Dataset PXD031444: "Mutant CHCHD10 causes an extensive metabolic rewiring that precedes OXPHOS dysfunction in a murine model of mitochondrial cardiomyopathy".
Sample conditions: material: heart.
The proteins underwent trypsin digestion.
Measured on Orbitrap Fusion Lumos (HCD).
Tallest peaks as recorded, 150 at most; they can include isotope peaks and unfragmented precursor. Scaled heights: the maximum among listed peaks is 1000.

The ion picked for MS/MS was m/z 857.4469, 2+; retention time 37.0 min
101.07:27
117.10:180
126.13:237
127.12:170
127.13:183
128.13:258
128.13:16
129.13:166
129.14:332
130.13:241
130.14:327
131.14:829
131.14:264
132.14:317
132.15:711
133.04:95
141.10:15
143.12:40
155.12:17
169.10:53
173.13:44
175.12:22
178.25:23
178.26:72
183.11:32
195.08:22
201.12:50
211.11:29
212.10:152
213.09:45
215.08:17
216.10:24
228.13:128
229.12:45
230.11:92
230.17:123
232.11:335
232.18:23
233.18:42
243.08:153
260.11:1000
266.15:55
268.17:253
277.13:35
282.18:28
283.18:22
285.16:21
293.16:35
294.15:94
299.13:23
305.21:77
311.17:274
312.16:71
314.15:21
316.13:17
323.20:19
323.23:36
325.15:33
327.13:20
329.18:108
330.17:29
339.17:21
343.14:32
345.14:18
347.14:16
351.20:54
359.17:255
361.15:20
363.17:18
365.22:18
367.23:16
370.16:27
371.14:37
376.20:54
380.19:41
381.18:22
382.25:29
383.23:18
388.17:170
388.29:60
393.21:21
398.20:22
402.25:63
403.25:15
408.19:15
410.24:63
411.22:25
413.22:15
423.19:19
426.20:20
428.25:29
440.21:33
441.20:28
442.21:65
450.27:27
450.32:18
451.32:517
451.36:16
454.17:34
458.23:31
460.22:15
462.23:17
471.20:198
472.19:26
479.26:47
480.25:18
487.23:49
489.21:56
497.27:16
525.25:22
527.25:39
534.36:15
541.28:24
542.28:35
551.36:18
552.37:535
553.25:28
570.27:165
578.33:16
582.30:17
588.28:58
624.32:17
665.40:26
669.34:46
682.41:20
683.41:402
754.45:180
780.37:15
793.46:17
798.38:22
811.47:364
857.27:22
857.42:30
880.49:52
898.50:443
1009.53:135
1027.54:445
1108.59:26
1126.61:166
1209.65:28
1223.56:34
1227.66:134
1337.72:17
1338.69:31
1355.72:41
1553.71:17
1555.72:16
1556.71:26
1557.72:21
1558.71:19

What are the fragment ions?
451.32 y1; 552.37 y2; 683.41 y3; 754.45 y4; 811.47 y5; 898.50 y6; 1027.54 y7; 1126.61 y8; 1227.66 y9; 1355.72 y10; 260.11 b2; 359.17 b3; 487.23 b4; 588.28 b5; 534.36 y2-H2O; 665.40 y3-H2O; 793.46 y5-H2O; 880.49 y6-H2O; 1009.53 y7-H2O; 1108.59 y8-H2O; 1209.65 y9-H2O; 1337.72 y10-H2O; 1338.69 y10-NH3; 570.27 b5-H2O; 669.34 b6-H2O; 798.38 b7-H2O; 232.11 a2; 173.13 int(TV-CO); 183.11 int(TV-H2O); 201.12 int(TV); 211.11 int(VE-H2O); 212.10 int(QT-H2O); 216.10 int(SGA); 228.13 int(VQ); 229.12 int(VE); 230.11 int(QT); 311.17 int(VQT-H2O); 312.16 int(TVE-H2O); 329.18 int(VQT); 330.17 int(TVE); 345.14 int(ESGA); 347.14 int(SGAM); 361.15 int(GAMT); 388.17 int(C(+57.02)VQ); 428.25 int(VQTV); 458.23 int(QTVE); 489.21 int(C(+57.02)VQT); 101.07 Q immonium; 133.04 C(cam) immonium; 305.21 cleaved tag; 126.13 tag reporter; 127.12 tag reporter; 127.13 tag reporter; 128.13 tag reporter; 128.13 tag reporter; 129.13 tag reporter; 129.14 tag reporter; 130.13 tag reporter; 130.14 tag reporter; 131.14 tag reporter; 131.14 tag reporter; 132.14 tag reporter; 132.15 tag reporter

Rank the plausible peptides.
VC(+57.02)VQTVESGAMTK(+304.21), probability 0.99

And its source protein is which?
Isocitrate dehydrogenase [NADP], mitochondrial (Idh2, P54071), residues 401 to 413.

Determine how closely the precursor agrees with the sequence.
The m/z calculates to 857.4454, so the error is +1.8 ppm.

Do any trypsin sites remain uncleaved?
Zero.

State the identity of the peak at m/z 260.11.
That's b2 at m/z 260.11, in other words the first 2 residues (VC), charge 1+.